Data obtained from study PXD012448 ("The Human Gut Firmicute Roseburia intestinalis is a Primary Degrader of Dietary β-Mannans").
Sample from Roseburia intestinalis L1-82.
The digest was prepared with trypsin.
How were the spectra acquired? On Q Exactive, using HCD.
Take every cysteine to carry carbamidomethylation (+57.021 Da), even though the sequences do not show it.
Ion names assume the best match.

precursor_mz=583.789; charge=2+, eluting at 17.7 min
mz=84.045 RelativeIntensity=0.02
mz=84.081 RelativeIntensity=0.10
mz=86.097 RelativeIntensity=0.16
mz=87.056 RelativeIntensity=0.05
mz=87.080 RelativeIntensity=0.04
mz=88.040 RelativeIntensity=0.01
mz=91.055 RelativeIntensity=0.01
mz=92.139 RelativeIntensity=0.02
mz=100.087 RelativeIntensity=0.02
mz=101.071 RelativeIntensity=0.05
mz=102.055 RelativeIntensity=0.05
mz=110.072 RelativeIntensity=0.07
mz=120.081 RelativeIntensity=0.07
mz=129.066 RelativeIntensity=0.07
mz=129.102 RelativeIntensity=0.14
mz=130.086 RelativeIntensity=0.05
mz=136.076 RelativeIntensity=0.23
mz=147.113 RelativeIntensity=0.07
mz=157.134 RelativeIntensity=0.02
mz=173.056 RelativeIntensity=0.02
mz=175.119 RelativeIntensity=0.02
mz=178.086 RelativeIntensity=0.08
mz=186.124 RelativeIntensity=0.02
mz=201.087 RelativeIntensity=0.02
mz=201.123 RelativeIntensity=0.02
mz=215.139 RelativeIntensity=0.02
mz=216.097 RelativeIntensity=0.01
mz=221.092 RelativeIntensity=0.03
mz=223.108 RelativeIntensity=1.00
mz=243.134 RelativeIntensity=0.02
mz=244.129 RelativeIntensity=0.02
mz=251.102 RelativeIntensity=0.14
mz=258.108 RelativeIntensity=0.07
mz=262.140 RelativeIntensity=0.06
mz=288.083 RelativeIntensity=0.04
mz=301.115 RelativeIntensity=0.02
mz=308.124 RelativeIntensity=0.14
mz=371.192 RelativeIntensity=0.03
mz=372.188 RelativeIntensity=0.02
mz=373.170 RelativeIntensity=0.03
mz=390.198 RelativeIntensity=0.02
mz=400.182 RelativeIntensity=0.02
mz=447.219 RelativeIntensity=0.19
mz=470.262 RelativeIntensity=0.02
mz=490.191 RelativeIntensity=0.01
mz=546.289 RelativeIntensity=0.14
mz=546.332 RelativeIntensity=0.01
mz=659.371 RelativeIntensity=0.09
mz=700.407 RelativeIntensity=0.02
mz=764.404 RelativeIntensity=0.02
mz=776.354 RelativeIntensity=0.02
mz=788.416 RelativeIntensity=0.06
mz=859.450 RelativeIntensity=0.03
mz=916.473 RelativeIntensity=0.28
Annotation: 147.113 y1, 262.140 y2, 390.198 y3, 447.219 y4, 546.289 y5, 659.371 y6, 788.416 y7, 859.450 y8, 916.473 y9, 251.102 b2, 308.124 b3, 129.102 y1-H2O, 130.086 y1-NH3, 244.129 y2-H2O, 372.188 y3-H2O, 373.170 y3-NH3, 490.191 b5-H2O, 223.108 a2, 129.066 internal GA, 201.087 internal AE, 215.139 internal EI-CO, 221.092 internal YG, 243.134 internal EI, 258.108 internal GAE, 301.115 internal GQD, 371.192 internal GAEI, 400.182 internal VGQD, 84.045 imm E-H2O, 84.081 imm K-NH3, 86.097 imm L/I, 88.040 imm D, 101.071 imm Q, 102.055 imm E, 136.076 imm Y
Match: SYGAEIVGQDK - firm, 99%
Backbone bonds with an ion: 9 of 10
Source protein: ABC transporter, substrate-binding protein, family 3 (RIL182_00217, C7GCP2)
Location: 183-193
Precursor neutral mass: 1165.563 Da
Order taken from the database: S1-Y2